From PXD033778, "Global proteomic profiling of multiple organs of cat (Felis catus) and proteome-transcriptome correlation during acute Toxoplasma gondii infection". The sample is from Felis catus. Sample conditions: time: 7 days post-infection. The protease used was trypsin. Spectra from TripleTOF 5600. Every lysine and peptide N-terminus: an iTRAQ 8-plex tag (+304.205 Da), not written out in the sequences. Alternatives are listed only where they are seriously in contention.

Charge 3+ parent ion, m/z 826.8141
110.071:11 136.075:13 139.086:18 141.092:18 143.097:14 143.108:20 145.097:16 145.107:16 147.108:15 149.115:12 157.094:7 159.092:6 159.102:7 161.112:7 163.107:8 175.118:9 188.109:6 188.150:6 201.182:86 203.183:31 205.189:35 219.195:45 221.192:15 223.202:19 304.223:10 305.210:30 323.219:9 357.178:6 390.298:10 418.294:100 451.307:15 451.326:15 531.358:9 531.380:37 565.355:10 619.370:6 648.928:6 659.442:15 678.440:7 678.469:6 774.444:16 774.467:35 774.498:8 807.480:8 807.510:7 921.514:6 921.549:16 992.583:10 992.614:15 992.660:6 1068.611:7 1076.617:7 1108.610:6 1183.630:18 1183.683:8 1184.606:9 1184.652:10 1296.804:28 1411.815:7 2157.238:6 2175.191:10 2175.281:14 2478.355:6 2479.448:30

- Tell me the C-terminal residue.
  Lysine (K).

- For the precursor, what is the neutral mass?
  2477.420 Da, calculated as (m/z − 1.00728) × 3.

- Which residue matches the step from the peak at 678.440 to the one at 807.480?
  Gap of 129.040 observed, consistent with residue mass 129.043 for glutamate (E).

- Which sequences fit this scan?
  {"LLQDFFNGKELNK": "almost certain, 99%"}

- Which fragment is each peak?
  451.326 y1 +K
565.355 y2 +N
678.440 y3 +L
807.480 y4 +E
1296.804 y6 +GK
418.294 b1 +L
531.380 b2 +L
659.442 b3 +Q
774.467 b4 +D
921.549 b5 +F
1068.611 b6 +F
390.298 a1
357.178 internal LQD
619.370 internal GKE
305.210 intact tag

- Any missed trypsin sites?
  1 found, after K9.

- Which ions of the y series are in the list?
  y1, y2, y3, y4 and y6.